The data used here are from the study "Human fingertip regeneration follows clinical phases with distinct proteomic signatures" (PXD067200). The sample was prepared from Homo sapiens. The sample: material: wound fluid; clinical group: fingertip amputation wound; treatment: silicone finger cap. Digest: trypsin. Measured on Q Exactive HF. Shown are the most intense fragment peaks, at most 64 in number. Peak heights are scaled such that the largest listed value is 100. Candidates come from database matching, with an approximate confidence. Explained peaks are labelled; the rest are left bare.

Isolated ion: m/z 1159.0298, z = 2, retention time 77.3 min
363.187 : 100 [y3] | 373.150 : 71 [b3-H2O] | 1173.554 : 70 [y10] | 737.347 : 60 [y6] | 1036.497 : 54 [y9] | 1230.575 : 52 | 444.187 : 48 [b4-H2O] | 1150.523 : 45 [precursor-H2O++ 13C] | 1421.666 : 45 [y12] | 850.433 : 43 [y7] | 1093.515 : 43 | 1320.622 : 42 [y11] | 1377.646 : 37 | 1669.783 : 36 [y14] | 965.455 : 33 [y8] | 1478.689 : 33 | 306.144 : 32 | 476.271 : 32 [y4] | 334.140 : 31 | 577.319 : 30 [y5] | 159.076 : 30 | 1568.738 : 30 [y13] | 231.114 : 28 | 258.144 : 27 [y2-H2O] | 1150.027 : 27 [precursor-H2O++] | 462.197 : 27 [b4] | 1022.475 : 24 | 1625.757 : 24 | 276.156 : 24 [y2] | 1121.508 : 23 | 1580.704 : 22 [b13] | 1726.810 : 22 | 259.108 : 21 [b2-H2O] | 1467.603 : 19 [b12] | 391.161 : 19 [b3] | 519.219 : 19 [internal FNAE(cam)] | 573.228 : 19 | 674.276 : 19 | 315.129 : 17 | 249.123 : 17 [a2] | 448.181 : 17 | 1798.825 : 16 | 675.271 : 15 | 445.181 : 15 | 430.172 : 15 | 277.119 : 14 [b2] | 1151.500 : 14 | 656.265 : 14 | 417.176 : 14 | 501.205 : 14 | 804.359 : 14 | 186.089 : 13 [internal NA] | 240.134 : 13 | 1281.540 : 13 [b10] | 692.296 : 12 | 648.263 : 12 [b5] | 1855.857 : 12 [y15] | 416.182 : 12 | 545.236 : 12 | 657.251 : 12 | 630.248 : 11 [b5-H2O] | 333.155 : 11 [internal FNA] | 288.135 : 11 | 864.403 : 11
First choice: EFNAE(cam)TFTFHADIC(cam)TLSEK, 35%; or EFNAETFTFH(cam)ADIC(cam)TLSEK, 30%